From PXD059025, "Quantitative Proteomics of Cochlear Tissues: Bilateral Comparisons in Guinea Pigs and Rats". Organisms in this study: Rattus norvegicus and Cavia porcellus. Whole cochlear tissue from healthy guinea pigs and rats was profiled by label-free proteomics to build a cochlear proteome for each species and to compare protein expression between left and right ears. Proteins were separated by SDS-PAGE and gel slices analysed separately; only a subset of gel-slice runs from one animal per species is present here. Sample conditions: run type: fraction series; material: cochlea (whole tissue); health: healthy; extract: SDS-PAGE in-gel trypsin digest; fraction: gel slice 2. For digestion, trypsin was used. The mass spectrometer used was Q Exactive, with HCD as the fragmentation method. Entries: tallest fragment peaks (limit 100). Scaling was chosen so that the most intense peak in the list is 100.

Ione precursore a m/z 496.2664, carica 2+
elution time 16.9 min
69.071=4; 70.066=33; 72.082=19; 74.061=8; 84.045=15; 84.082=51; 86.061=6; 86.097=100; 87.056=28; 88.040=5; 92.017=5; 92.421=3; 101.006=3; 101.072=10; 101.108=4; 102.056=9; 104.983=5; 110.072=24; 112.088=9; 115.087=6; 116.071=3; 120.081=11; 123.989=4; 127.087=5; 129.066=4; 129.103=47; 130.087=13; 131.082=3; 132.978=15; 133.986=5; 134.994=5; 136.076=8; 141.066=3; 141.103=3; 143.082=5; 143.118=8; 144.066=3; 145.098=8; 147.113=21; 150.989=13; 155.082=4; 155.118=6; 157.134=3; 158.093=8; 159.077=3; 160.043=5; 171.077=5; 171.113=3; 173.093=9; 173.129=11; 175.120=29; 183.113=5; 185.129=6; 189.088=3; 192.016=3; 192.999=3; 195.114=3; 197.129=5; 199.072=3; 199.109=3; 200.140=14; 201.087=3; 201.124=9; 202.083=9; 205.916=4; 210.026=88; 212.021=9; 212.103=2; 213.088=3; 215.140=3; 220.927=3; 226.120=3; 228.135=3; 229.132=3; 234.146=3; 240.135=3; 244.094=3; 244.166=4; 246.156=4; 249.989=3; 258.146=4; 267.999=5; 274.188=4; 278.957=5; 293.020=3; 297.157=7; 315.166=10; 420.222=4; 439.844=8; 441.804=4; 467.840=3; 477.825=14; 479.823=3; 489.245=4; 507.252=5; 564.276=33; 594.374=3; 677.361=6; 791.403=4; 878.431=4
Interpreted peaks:
86.097: imm(L/I)
87.056: imm(N)
112.088: imm(R-NH3)
158.093: y1-NH3
173.129: a2
175.120: y1
183.113: b2-H2O
201.124: b2
229.132: y2-NH3
240.135: int. IGS-H2O
246.156: y2
258.146: int. IGS
297.157: b3-H2O
315.166: b3
420.222: y4
489.245: y5-H2O
507.252: y5
564.276: y6
677.361: y7
791.403: y8
878.431: y9
Top candidate: ISNIGSSSAR
Probability: 99%
Modifications: none
Elemental formula: C39H70N14O16
Precursor mass error: +8.9 ppm
Bonds covered: 8 of 9
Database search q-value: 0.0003
Taxon: Cavia porcellus
Measured neutral mass: 990.518 Da